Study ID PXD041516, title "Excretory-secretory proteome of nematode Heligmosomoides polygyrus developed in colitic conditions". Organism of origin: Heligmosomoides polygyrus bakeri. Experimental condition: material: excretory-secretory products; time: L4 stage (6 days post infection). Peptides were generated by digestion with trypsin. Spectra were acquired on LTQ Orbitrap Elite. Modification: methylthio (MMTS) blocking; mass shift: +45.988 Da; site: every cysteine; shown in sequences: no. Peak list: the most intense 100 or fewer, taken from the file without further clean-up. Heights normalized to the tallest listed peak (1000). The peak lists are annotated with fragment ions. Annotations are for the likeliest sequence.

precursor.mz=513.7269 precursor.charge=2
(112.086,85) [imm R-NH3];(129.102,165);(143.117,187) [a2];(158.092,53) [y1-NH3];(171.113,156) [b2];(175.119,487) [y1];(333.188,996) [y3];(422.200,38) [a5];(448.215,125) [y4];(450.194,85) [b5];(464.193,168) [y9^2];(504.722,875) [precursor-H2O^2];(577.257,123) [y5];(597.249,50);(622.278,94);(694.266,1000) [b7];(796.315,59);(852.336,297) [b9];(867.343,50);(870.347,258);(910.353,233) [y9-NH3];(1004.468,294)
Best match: VAGAEEDASR, carrying a sodium ion in place of a proton (+21.982 Da) at an undetermined site
Estimated confidence: 90%
Neutral mass: 1025.439 Da